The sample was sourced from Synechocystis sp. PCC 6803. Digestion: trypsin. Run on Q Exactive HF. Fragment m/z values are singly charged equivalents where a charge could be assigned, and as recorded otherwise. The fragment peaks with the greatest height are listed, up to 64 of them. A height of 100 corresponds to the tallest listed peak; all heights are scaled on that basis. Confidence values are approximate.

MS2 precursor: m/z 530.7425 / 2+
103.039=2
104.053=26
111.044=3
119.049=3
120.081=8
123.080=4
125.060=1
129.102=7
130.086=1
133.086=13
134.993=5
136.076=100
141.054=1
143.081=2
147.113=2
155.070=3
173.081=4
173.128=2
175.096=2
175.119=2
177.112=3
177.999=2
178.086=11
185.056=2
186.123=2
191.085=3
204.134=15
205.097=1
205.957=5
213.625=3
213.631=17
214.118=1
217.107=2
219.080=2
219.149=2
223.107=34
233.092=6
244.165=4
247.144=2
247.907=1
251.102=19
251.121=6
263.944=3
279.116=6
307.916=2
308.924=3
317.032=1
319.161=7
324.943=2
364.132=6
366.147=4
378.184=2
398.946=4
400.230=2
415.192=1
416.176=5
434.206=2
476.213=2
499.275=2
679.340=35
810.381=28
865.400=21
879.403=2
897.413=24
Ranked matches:
1. YSMFVNDGK | 0.99
Chemical formula: C47H69N11O15S
Matched intensity: 72%
From protein: Peroxiredoxin sll1621 (sll1621, P73728)
Residues: 133-141
Taxon: Synechocystis sp.
Order not fixed by the main ion series: F4-V5
Marked peaks: Imm-M = 104.053; Imm-F = 120.081; y1-18 = 129.102; y1-17 = 130.086; Imm-Y = 136.076; y1 = 147.113; y2-18 = 186.123; SM-28 internal = 191.085; y2 = 204.134; VN internal = 214.118; y4^2 = 217.107; SM internal = 219.080; FV-28 internal = 219.149; a2 = 223.107; b2-18 = 233.092; FV internal = 247.144; b2 = 251.102; MF-28 internal = 251.121; MF internal = 279.116; y3 = 319.161; b3-18 = 364.132; SMF internal = 366.147; MFV internal = 378.184; y4-18 = 415.192; y4-17 = 416.176; FVND internal = 476.213; y6 = 679.340; y7 = 810.381; y8-18 = 879.403; y8 = 897.413